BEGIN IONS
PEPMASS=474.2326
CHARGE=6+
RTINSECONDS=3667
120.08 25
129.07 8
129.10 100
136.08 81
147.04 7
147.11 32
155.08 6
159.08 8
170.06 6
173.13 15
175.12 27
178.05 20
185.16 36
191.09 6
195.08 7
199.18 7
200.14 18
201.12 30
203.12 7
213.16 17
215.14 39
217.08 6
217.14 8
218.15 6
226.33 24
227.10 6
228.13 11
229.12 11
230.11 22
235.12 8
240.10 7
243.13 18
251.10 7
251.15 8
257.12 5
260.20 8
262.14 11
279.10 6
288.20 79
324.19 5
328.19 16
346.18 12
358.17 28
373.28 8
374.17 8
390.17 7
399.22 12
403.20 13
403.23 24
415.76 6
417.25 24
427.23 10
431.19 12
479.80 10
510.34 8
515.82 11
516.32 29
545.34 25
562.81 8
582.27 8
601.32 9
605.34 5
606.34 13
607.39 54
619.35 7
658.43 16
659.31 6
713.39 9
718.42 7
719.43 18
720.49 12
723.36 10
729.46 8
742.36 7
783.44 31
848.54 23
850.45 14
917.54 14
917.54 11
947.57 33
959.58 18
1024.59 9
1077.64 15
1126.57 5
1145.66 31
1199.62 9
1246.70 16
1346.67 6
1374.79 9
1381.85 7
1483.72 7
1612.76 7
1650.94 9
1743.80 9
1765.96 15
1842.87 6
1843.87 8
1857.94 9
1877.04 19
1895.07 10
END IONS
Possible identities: {"VLDAPGGGSMLVMEHLDMHHLSSHAAK": "fairly high"}
Chemical formula: C121H194N36O37S3; Monoisotopic mass: 2839.3568 Da; Precursor mass error: -1.7 ppm; Bonds covered: 12 of 26; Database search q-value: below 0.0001; Protein's organism: Rattus norvegicus; Precursor neutral mass: 2839.352 Da; Residues the ladder does not order: V1-L2, P5-L11, L16-H19, L21-A25
Fragment matches: y(1)-H2O (129.10) | a(2) (185.16) | y(1) (147.11) | y(2)-NH3 (201.12) | y(2)-H2O (200.14) | b(2) (213.16) | b(3) (328.19) | y(8) (850.45) | b(4) (399.22) | y(15) (1743.80) | y(7) (713.39) | y(16) M+1 (1843.87) | y(13)++ (742.36) | y(14) (1612.76) | y(13) (1483.72) | y(16) (1842.87) | y(2) (218.15) | y(12) (1346.67)

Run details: Sample species: Rattus norvegicus. Recorded for this sample: strain: Brown Norway; material: visual cortex. The protease here was trypsin. The instrument used was Orbitrap Exploris 480.